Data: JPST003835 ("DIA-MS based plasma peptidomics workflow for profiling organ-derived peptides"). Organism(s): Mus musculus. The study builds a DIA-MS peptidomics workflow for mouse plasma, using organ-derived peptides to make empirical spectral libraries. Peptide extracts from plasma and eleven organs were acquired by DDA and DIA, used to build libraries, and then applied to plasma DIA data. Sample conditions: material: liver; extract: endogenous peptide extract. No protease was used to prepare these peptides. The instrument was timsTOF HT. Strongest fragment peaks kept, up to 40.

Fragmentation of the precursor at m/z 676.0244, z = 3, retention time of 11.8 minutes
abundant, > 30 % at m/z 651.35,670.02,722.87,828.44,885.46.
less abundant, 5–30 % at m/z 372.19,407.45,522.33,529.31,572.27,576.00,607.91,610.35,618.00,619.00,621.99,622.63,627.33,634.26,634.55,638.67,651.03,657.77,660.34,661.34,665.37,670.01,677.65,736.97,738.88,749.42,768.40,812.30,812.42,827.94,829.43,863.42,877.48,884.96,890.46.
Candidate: EKNPLPSKETIEQEKQAG (confidence 90%)
Modifications: none
Chemical formula: C86H144N24O32
Mass error: +6.7 ppm
Bond coverage: 5 of 17
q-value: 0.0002
Organism: Mus musculus
Assigned peaks:
372.19 b3
610.35 b11-H2O²⁺
660.34 y6
670.02 precursor-H2O³⁺
722.87 y13²⁺
812.42 b14²⁺
827.94 y15²⁺
884.96 y16²⁺
885.46 y16²⁺ iso1